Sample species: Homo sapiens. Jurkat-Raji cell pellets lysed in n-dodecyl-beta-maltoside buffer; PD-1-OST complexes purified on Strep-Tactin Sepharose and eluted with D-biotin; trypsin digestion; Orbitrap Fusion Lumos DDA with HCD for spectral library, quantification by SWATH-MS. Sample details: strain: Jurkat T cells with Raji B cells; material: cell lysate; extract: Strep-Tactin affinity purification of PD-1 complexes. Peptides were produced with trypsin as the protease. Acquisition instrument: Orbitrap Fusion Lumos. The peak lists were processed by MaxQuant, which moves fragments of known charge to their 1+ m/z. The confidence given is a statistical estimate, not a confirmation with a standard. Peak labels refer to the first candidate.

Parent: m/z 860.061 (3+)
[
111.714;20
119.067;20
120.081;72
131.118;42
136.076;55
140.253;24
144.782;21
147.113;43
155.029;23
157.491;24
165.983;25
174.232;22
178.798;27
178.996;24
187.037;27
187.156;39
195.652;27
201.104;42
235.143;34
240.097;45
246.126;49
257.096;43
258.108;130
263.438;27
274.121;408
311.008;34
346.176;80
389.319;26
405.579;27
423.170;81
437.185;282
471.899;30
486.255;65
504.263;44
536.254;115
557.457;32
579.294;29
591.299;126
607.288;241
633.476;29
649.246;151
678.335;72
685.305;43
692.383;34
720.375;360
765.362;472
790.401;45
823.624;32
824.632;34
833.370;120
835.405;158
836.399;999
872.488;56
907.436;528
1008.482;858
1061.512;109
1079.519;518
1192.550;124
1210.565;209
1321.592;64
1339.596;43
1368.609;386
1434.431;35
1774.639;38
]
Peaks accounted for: y1 +K (147.113); y4 +S[Formyl]LE (504.263); y5 +S (591.299); y6 +S (678.335); y7 +S (765.362); y8 +A (836.399); y9 +A (907.436); y10 +T (1008.482); y11 +A (1079.519); y12 +M (1210.565); y13 +E (1339.596); b2 +LC[Carbamidomethyl] (274.121); b3 +Y (437.185); b4 +V (536.254); b5 +A (607.288); b6 +L (720.375); b7 +D (835.405); b11 (1368.609); y4-H2O (486.255); y11-H2O (1061.512); y12-H2O (1192.550); y13-H2O (1321.592); a2 (246.126); a5 (579.294); a6 (692.383); internal EQ-H2O (240.097); internal EQ (258.108); internal C[Carbamidomethyl]YV (423.170); imm F (120.081); imm Y (136.076)
Hits:
1. LC[Carbamidomethyl]YVALDFEQEMATAASSSS[Formyl]LEK, 0.85
Modifications: carbamidomethylation on C2 and formylation on S20
Molecular formula: C110H172N26O41S2
Calculated monoisotopic mass: 2577.1615 Da
Intensity explained: 84%
Stretches of unproven order: L1-C2, F8-Q10, S20-E22